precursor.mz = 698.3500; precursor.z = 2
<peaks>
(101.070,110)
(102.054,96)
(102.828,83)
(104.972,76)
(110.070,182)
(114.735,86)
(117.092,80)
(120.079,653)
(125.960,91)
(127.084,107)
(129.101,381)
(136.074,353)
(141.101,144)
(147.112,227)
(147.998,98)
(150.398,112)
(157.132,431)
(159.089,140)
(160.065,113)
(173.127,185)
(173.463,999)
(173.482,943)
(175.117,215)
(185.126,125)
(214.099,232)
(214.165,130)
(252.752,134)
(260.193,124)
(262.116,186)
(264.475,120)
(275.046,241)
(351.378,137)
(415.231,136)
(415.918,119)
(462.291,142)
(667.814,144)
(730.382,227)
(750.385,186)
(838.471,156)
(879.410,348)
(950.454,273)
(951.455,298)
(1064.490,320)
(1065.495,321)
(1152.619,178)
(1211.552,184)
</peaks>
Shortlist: {"ALFNAEC(cam)QTTIK": 0.99}
Mods: carbamidomethylation on C7; Mass error: -0.7 ppm; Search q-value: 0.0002
What each peak is: y1 at 147.11, y2 at 260.19, y4 at 462.29, y6 at 750.39, y7 at 879.41, y8 at 950.45, y9 at 1064.49, y10 at 1211.55, b2 at 185.13, y1-H2O at 129.10, a2 at 157.13, immonium Q at 101.07, immonium E at 102.05, immonium F at 120.08, y8 M+1 at 951.46, y9 M+1 at 1065.50

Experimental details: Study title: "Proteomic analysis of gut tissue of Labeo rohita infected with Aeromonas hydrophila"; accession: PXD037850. Material from Labeo rohita was analysed. Conditions of this sample: material: intestine tissue; treatment: vehicle (PBS injection); time: 48 hours post infection. Digestion enzyme: trypsin. Spectra were recorded on Orbitrap Fusion using HCD fragmentation.